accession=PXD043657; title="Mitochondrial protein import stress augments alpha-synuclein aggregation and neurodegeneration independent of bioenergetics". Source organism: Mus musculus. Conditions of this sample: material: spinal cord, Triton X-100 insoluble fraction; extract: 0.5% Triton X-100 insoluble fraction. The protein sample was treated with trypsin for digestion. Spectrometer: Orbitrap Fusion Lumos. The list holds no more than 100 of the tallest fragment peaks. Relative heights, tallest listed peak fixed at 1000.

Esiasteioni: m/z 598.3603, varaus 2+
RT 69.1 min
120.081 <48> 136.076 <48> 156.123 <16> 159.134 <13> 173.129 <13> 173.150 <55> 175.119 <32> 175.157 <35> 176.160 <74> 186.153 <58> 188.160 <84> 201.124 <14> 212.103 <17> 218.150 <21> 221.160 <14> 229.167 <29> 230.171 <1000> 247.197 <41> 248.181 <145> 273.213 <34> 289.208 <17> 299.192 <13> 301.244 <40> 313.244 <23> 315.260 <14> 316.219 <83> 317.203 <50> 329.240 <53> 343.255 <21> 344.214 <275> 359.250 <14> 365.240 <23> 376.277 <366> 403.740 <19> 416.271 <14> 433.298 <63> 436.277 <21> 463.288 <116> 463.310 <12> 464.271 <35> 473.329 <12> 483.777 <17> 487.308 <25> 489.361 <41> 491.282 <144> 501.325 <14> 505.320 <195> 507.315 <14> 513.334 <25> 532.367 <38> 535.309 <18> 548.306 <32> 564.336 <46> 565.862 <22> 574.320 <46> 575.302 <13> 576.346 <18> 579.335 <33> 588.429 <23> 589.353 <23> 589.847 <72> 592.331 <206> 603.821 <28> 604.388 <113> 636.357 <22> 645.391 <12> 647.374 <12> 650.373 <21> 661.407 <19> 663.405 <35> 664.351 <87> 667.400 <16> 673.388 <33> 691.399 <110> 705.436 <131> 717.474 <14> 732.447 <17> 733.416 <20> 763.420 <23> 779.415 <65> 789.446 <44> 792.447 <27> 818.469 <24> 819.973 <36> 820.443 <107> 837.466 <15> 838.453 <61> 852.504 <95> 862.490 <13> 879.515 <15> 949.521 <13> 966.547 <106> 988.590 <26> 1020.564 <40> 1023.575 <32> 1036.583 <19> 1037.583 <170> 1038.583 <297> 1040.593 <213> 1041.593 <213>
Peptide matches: {"[TMT6plex]-SFAEVGK[TMT6plex]": "99%"}
Elemental formula: C49[13C]8H92N10[15N]2O15
Intensity explained: 33%
Cleavages seen: 6 of 6
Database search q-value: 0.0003
Protein: Electroneutral sodium bicarbonate exchanger 1 (Slc4a8, Q8JZR6)
Location: 237-243
Taxon: Mus musculus
Neutral mass: 1194.706 Da
Residues the ladder does not order: none
What each peak is: 376.28 y1; 433.30 y2; 532.37 y3; 661.41 y4; 732.45 y5; 879.52 y6; 317.20 b1; 464.27 b2; 535.31 b3; 664.35 b4; 763.42 b5; 820.44 b6; 359.25 y1-NH3; 416.27 y2-NH3; 862.49 y6-NH3; 289.21 a1; 436.28 a2; 507.32 a3; 636.36 a4; 792.45 a6; 589.35 prec-H2O^2; 589.85 prec-NH3^2; 120.08 imm. F; 230.17 cleaved tag